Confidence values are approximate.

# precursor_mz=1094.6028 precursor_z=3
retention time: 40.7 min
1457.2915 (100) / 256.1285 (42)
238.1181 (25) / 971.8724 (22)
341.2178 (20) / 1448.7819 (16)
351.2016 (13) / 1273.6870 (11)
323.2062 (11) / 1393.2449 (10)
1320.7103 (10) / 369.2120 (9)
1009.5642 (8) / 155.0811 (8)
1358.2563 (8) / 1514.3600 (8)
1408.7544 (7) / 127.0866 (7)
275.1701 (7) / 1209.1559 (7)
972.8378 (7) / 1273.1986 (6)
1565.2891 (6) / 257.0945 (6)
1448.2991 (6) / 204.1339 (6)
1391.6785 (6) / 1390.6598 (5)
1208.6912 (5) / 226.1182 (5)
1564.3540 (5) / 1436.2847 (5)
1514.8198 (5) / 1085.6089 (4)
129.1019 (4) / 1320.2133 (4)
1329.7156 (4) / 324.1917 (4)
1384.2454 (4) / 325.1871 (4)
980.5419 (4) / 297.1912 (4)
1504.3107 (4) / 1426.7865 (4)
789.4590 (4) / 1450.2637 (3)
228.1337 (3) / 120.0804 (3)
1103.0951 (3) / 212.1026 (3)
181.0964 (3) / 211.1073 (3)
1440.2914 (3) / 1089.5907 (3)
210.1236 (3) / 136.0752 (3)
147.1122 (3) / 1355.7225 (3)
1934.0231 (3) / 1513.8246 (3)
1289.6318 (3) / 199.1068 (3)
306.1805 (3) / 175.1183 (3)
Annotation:
a2	127.09
y1-H2O	129.10
y1	147.11
b2	155.08
internal PT-H2O	181.10
internal PT	199.11
y2	204.13
internal PN	212.10
a3	228.13
b3-H2O	238.12
b3	256.13
y3	275.17
internal NPL	325.19
a4	341.22
b4-H2O	351.20
b4	369.21
y10	1009.56
y24(2+)	1273.20
y25-H2O(2+)	1320.71
y25(2+)	1329.72
y27(2+)	1408.75
y28-H2O(2+)	1448.30
y28-NH3(2+)	1448.78
y28(2+)	1457.29
b29(2+)	1504.31
y29(2+)	1513.82
y30(2+)	1564.35
y19	1934.02
Leading candidate: GPTLPTGLELVNRPPSSTELGRPNPLALEAGK (prob. 0.90)
Mods: none
Elemental formula: C144H241N41O46
Cleavages seen: 11 of 31
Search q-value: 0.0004
Organism: Homo sapiens
Observed mass: 3280.787 Da
Order not fixed by the main ion series: G1-P2, T6-G7, E9-R13, P14-R22, P23-E29

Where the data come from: Sample: Homo sapiens. The digest was prepared with trypsin. Fragmentation by HCD; spectra measured on LTQ Orbitrap Elite.